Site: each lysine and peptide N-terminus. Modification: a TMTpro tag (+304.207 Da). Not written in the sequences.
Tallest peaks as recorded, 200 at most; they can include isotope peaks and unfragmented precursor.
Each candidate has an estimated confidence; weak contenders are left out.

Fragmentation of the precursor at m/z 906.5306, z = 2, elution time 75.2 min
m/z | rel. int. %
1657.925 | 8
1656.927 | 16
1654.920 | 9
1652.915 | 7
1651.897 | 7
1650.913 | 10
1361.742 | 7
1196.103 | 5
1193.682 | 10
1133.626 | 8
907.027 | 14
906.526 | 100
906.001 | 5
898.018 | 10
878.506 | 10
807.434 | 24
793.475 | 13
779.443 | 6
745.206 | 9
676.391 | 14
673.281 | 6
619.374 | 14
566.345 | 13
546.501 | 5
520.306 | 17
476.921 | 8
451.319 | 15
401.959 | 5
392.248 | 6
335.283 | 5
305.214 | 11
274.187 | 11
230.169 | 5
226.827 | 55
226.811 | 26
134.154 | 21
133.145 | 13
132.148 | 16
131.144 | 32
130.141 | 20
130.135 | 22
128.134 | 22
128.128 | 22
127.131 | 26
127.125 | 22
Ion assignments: 451.319 y1; 566.345 y2; 793.475 y4; 1193.682 y8; 392.248 b1; 520.306 b2; 619.374 b3; 676.391 b4; 807.434 b5; 1133.626 b8; 1361.742 b10; 779.443 a5; 898.018 prec-NH3^2; 906.526 prec^2; 305.214 tag ion; 127.125 tag reporter; 127.131 tag reporter; 128.128 tag reporter; 128.134 tag reporter; 130.135 tag reporter; 130.141 tag reporter; 131.144 tag reporter; 132.148 tag reporter; 133.145 tag reporter; 134.154 tag reporter; 907.027 prec^2 13C
Hits:
- SQVGMVLNLDK: 0.99
Mods: only the fixed ones
Intensity explained: 70%
Order not shown by the fragments: V6-L7

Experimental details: The sample was digested using trypsin. Data acquired on Orbitrap Fusion Lumos.